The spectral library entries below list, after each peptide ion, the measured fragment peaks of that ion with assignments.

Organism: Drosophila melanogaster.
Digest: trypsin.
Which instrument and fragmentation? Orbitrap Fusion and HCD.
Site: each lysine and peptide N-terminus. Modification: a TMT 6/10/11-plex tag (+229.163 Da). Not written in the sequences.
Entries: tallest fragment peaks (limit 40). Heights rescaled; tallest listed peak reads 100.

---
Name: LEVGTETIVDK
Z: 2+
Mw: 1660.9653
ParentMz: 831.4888
x: [230.170, 301.207, 315.259, 343.254, 376.275, 430.250, 444.302, 447.312, 472.296, 491.302, 530.321, 543.370, 559.292, 571.365, 590.371, 628.386, 631.369, 672.375, 690.406, 700.391, 717.397, 718.401, 729.434, 743.414, 803.490, 822.486, 858.477, 874.455, 959.525, 991.544, 1072.609, 1091.614, 1171.676, 1190.682, 1216.607, 1286.703, 1319.724, 1503.846, 1504.853, 1506.865]
intensity: [100, 14, 17, 25, 83, 9, 11, 23, 56, 19, 10, 8, 17, 19, 19, 11, 20, 13, 15, 28, 10, 47, 10, 19, 14, 8, 18, 14, 20, 8, 12, 20, 9, 10, 10, 16, 8, 10, 15, 11]
annotation: ["cleaved tag", null, "a1", "b1", "y1", null, "a2", null, "b2", "y2", null, "a3", null, "b3", "y3", "b4", null, null, null, null, null, null, "b5", null, null, "prec-H2O²⁺", "b6", null, "b7", null, "b8", "y8", "b9", "y9", null, "b10", "y10", null, null, null]
Estimated probability: 0.99

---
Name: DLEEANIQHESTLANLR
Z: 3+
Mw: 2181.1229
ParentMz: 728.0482
x: [136.076, 175.119, 221.103, 230.170, 248.180, 249.098, 267.108, 273.212, 343.254, 345.196, 376.275, 386.167, 400.293, 456.836, 458.280, 472.296, 473.282, 500.351, 520.777, 535.870, 560.338, 586.367, 587.323, 687.413, 716.365, 774.445, 787.402, 854.424, 873.450, 885.477, 901.445, 903.489, 999.697, 1014.527, 1040.547, 1142.587, 1151.580, 1168.605, 1297.626, 1299.633]
intensity: [8, 19, 9, 52, 8, 12, 11, 7, 8, 14, 15, 13, 7, 8, 13, 6, 9, 14, 8, 10, 9, 8, 34, 15, 59, 57, 49, 6, 12, 11, 100, 55, 7, 19, 50, 15, 11, 18, 8, 10]
annotation: [null, "y1", null, "cleaved tag", null, "int(HE-H2O)", "int(HE)", null, null, "b1", null, null, null, null, "b2", null, "y4", null, "y9²⁺", null, null, "y5", "b3", "y6", "b4", "y7", "b5", "y15-NH3²⁺", "a6", "y8-H2O", "b6", "y8", null, "b7", "y9", "b8", "y10-NH3", "y10", null, null]
Estimated probability: 0.99